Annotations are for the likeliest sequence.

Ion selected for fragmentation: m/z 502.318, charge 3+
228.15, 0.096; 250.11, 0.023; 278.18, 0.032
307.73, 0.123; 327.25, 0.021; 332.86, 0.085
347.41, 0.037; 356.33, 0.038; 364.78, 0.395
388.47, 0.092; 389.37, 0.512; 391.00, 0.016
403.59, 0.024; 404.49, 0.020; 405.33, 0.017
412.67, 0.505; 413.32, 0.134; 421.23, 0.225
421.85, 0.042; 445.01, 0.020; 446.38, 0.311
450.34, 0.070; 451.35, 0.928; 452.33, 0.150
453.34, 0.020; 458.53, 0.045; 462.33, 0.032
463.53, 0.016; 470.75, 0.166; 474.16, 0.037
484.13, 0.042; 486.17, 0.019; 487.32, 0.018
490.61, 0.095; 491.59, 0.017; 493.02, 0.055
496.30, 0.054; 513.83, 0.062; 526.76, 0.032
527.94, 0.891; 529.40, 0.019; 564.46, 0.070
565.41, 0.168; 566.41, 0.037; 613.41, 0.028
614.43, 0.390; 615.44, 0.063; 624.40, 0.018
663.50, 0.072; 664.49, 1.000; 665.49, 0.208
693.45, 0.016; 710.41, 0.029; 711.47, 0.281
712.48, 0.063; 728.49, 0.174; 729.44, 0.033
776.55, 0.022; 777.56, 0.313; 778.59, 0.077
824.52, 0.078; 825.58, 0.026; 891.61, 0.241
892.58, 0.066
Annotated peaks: 451.35 y(1), 614.43 y(2), 307.73 y(2)++, 728.49 y(3), 364.78 y(3)++, 421.23 y(4)++, 470.75 y(5)++, 565.41 b(2), 664.49 b(3), 332.86 b(3)++, 777.56 b(4), 389.37 b(4)++, 891.61 b(5), 446.38 b(5)++, 710.41 y(3)-H2O, 711.47 y(3)-NH3, 824.52 y(4)-NH3, 566.41 b(2) iso1, 615.44 y(2) iso1, 665.49 b(3) iso1, 712.48 y(3)-NH3 iso1, 729.44 y(3) iso1, 778.59 b(4) iso1, 825.58 y(4)-NH3 iso1, 892.58 b(5) iso1
Interpretation: [TMTpro]-FLVLNYK[TMTpro]
Est. probability: 99%
Modifications: a TMTpro tag on the N-terminus and a TMTpro tag on K7 | Elemental formula: C61[13C]14H119N11[15N]4O16 | Calculated mass: 1503.9310 Da | Cleavages seen: 5 of 6 | Taxon: Homo sapiens | Order taken from the database: F1-L2

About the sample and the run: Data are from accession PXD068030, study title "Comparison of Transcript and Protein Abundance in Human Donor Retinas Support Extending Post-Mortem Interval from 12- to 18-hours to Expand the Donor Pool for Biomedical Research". The sample derives from Homo sapiens. Conditions of this sample: material: retina (macular punch inferior to fovea); mixed in multiplex: post-mortem interval 12 h and 18 h, 7 donors; fraction: high pH fraction 40% acetonitrile. For digestion, trypsin was used. Spectra from Orbitrap Eclipse, fragmentation method CID. Low-resolution MS/MS; allow 0.5 m/z on fragment masses.